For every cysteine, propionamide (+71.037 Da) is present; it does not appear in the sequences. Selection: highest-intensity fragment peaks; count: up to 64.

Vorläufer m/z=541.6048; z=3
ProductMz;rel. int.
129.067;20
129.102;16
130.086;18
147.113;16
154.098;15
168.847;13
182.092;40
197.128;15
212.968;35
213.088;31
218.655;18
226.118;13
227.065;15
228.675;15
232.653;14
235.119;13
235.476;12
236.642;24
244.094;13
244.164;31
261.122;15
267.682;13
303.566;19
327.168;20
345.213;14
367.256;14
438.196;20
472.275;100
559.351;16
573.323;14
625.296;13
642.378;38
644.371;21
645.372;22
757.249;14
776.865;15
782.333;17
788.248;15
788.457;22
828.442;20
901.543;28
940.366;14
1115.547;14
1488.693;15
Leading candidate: GAPDPQTQDAGIPVEK [90%]
PTMs: none
Theoretical neutral mass: 1621.7948 Da
Mass error: -1.4 ppm
Intensity explained: 35%
Backbone bonds with an ion: 7 of 15
Source protein: NAD-dependent protein deacylase sirtuin-5, mitochondrial (SIRT5, Q3ZBQ0)
Residues: 188-203
Taxon: Bos taurus
Peak identities: 129.067: b2, 129.102: y1-H2O, 130.086: y1-NH3, 147.113: y1, 226.118: b3, 236.642: y4 2+, 244.094: internal DAG, 327.168: internal PQT, 438.196: b5, 472.275: y4, 642.378: y6, 828.442: y8

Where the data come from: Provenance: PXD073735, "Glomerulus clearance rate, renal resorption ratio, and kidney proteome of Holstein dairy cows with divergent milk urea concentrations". Species sampled: Bos taurus. Recorded for this sample: strain: German Holstein; material: kidney cortex and medulla; medium: total mixed ration, 15% crude protein. The digestion used trypsin. Mass spectrometer used: Q Exactive HF.